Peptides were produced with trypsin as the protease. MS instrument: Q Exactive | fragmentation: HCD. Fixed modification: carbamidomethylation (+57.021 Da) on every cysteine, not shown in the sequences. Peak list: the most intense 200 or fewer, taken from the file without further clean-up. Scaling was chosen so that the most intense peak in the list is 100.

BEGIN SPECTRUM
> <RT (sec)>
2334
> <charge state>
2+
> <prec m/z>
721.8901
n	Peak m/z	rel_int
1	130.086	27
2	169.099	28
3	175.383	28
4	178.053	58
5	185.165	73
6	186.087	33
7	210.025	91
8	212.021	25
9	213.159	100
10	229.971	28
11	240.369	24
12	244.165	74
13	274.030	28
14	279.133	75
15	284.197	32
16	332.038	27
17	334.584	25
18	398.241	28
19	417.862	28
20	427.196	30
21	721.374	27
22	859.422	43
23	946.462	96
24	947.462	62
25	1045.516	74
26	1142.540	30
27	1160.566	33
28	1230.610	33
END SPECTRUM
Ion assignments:
- b(2), 213.159
- y(8), 946.462
- y(2), 244.165
- a(2), 185.165
- y(8) M+1, 947.462
- y(11), 1230.610
- AN internal, 186.087
- b(3), 284.197
- y(10)-17, 1142.540
- b(4), 398.241
- y(1)-17, 130.086
Proposed sequence: VLANVSCEVVQPK
Estimated confidence: firm
Modified residues: only the fixed ones | Formula: C62H107N17O20S | Precursor mass error: +4.0 ppm | Bond coverage: 5 of 12 | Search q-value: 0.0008 | Observed mass: 1441.766 Da